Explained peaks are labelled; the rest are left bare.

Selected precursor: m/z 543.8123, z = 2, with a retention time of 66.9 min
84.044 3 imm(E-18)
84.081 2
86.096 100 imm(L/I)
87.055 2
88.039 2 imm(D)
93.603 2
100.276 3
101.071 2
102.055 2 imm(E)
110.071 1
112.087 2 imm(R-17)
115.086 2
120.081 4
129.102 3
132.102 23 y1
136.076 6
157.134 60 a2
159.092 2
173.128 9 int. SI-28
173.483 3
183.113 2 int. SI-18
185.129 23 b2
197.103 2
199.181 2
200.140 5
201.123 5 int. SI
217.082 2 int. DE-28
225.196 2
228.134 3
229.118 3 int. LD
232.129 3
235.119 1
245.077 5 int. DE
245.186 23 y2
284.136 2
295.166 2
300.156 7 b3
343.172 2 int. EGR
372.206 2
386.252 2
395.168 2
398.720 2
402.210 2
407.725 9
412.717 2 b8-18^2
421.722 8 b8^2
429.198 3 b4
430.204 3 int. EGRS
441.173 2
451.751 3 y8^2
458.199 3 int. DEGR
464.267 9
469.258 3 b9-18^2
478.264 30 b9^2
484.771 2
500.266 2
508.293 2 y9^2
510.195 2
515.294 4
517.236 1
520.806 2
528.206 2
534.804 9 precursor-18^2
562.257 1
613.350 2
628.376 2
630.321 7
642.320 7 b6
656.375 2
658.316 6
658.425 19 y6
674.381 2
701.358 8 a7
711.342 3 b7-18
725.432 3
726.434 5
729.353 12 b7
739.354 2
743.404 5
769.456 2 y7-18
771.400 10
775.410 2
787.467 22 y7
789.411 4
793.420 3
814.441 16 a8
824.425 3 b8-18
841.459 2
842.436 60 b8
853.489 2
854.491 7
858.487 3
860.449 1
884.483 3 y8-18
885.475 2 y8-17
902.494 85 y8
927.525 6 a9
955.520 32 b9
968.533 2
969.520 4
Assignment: ALDEGRSILL
ID confidence: near certain, 99%
PTMs: none
Elemental formula: C47H83N13O16
Error: +1.8 ppm
Bonds covered: 8 of 9
Taxon: Homo sapiens
Residues the ladder does not order: G5-R6

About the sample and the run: Organism of origin: Homo sapiens. Sample details: run type: fraction series; strain: SK-N-MC expressing HLA-A*02:01; material: cells; health: Ewing sarcoma; treatment: interferon gamma; dose: 100 IU/mL; time: 24 h; extract: HLA class I peptides (bb7.2 immunoprecipitation); fraction: 3. No digest: the peptides were measured without adding a protease. MS instrument: Orbitrap Fusion | fragmentation: HCD.